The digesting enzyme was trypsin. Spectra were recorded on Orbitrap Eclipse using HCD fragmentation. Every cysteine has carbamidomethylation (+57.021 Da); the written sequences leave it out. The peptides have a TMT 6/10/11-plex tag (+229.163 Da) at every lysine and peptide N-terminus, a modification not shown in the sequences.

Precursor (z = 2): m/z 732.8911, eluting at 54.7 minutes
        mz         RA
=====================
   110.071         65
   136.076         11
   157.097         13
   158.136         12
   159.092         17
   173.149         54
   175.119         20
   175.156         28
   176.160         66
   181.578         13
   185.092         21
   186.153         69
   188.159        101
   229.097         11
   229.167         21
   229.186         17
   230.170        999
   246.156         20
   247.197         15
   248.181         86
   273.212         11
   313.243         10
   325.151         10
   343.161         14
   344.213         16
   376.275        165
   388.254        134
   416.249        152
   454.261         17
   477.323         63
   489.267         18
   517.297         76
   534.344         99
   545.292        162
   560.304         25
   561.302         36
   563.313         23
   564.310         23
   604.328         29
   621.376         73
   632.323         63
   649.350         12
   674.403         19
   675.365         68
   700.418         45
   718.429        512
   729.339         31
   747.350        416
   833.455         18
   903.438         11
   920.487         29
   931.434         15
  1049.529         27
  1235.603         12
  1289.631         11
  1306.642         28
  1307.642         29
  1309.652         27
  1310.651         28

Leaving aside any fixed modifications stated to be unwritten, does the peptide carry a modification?
The answer is no.

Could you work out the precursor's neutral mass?
1463.768 Da, found by subtracting 1.00728 from the m/z and multiplying the difference by 2.

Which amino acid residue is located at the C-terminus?
Residue: lysine (K).

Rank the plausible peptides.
{"WESDPSGTK": "secure"}

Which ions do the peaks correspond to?
157.097 [internal-PS-28] | 159.092 [Imm-W] | 185.092 [internal-PS] | 230.170 [cleaved tag] | 343.161 [internal-PSGT] | 376.275 [y1] | 388.254 [a1] | 416.249 [b1] | 477.323 [y2] | 517.297 [a2] | 534.344 [y3] | 545.292 [b2] | 604.328 [a3] | 621.376 [y4] | 632.323 [b3] | 700.418 [y5-18] | 718.429 [y5] | 729.339 [b4-18] | 747.350 [b4] | 833.455 [y6] | 903.438 [a6] | 920.487 [y7] | 931.434 [b6] | 1049.529 [y8]

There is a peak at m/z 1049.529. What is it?
m/z 1049.529: y8, the last 8 residues (ESDPSGTK), charge 1+.

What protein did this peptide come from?
Amyloid-beta precursor protein (App, P12023), residues 52 to 60.

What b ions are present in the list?
b1, b2, b3, b4 and b6.

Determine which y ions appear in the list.
y1, y2, y3, y4, y5, y6, y7 and y8.